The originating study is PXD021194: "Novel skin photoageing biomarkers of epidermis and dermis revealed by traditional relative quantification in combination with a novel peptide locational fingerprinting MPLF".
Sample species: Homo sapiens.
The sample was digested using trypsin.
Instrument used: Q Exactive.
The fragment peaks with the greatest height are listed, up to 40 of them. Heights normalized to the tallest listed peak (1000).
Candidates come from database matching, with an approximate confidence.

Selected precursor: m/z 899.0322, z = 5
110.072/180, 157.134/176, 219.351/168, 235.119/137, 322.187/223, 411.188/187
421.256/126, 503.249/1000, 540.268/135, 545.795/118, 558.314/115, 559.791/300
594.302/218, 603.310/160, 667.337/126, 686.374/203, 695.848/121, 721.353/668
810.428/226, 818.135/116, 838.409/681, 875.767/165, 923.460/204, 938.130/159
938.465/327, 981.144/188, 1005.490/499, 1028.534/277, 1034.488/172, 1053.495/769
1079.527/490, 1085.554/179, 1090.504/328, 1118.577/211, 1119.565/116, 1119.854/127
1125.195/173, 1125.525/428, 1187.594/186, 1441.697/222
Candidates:
* AIHVHQFGDLSQGC[+57.0215]ESTGPHYNPLAVPHPQHPGDFGNFAVR | 90%
Molecular formula: C200H288N60O58S; Calculated mass: 4490.1152 Da; Precursor mass error: +2.1 ppm; Intensity explained: 88%; Bonds covered: 18 of 40; Order not fixed by the main ion series: A1-H3, F7-D9, S16-Y21, P23-L24, A25-V26, P27-H28, P29-H31, P32-D34, F35-R41
Peak assignments: 810.428 = y7; 1079.527 = y10; 540.268 = y10++; 1441.697 = y13; 721.353 = y13++; 838.409 = y15++; 923.460 = y17++; 1028.534 = y19++; 1085.554 = y20++; 938.130 = y26+++; 981.144 = y27+++; 1034.488 = y28+++; 1053.495 = y29+++; 1125.195 = y31+++; 322.187 = b3; 421.256 = b4; 558.314 = b5; 686.374 = b6; 1005.490 = b9; 503.249 = b9++; 1118.577 = b10; 559.791 = b10++; 603.310 = b11++; 667.337 = b12++; 695.848 = b13++; 1187.594 = b11-H2O; 594.302 = b11-H2O++; 157.134 = a2; 235.119 = int(PH); 110.072 = Imm-H; 938.465 = y26+++ isotope; 1125.525 = y31+++ isotope